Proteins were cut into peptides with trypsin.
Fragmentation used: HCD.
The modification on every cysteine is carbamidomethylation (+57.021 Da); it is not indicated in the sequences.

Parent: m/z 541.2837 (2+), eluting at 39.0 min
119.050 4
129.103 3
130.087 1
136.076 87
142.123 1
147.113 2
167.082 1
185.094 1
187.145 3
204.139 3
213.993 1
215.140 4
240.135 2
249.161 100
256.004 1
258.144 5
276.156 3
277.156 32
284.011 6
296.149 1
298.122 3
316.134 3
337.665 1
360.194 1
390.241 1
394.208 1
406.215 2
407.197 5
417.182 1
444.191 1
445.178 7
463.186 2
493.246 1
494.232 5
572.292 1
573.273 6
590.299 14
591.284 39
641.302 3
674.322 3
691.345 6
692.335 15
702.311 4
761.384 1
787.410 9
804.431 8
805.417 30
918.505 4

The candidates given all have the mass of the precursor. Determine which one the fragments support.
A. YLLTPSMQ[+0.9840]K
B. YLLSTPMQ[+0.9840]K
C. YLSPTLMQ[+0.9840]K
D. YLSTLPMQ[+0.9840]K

A fits best.

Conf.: firm, 99%
Marked peaks:
- 147.113: y1
- 276.156: y2
- 407.197: y3
- 494.232: y4
- 591.284: y5
- 296.149: y5++
- 692.335: y6
- 805.417: y7
- 918.505: y8
- 277.156: b2
- 390.241: b3
- 129.103: y1-H2O
- 130.087: y1-NH3
- 258.144: y2-H2O
- 573.273: y5-H2O
- 674.322: y6-H2O
- 337.665: y6-H2O++
- 787.410: y7-H2O
- 394.208: y7-H2O++
- 249.161: a2
- 167.082: int PS-H2O
- 185.094: int PS
- 187.145: int LT-CO
- 215.140: int LT
- 298.122: int PSM-H2O
- 316.134: int PSM
- 417.182: int TPSM
- 445.178: int PSMQ[+0.9840]
- 136.076: imm. Y